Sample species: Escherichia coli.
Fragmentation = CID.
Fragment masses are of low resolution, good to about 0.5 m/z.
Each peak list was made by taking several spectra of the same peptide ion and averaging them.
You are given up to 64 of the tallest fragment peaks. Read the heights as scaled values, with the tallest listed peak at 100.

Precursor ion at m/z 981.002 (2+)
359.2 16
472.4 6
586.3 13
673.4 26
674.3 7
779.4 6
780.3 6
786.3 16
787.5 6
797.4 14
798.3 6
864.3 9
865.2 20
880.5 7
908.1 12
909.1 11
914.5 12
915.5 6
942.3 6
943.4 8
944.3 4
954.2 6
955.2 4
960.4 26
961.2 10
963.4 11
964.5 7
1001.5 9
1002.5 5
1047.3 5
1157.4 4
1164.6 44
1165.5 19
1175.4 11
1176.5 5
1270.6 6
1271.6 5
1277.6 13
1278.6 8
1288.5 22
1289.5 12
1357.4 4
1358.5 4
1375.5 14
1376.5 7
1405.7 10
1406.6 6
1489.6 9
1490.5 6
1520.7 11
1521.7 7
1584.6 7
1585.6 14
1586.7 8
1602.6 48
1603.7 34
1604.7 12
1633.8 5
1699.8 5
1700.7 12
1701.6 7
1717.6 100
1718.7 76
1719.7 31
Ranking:
1. GQAALDQLYSQLSNLDPK 0.99
Mods: none; Calculated monoisotopic mass: 1959.9902 Da; Matched intensity: 82%; Protein: Outer membrane protein A (ompA, P0A910); Residues: 234-251
Assigned peaks: 359.2 = y3; 472.4 = y4; 586.3 = y5; 673.4 = y6; 786.3 = y7; 914.5 = y8; 1001.5 = y9; 1164.6 = y10; 1277.6 = y11; 1405.7 = y12; 1520.7 = y13; 1633.8 = y14; 797.4 = b8; 960.4 = b9; 1047.3 = b10; 1175.4 = b11; 1288.5 = b12; 1375.5 = b13; 1489.6 = b14; 1602.6 = b15; 1717.6 = b16; 779.4 = b8-H2O; 942.3 = b9-H2O; 943.4 = b9-NH3; 1157.4 = b11-H2O; 1270.6 = b12-H2O; 1358.5 = b13-NH3; 1584.6 = b15-H2O; 1585.6 = b15-NH3; 1699.8 = b16-H2O; 1700.7 = b16-NH3; 674.3 = y6+i; 798.3 = b8+i; 915.5 = y8+i; 944.3 = b9-NH3+i; 1002.5 = y9+i; 1165.5 = y10+i; 1176.5 = b11+i; 1278.6 = y11+i; 1289.5 = b12+i; 1376.5 = b13+i; 1406.6 = y12+i; 1490.5 = b14+i; 1521.7 = y13+i; 1586.7 = b15-NH3+i; 1603.7 = b15+i; 1701.6 = b16-NH3+i; 1718.7 = b16+i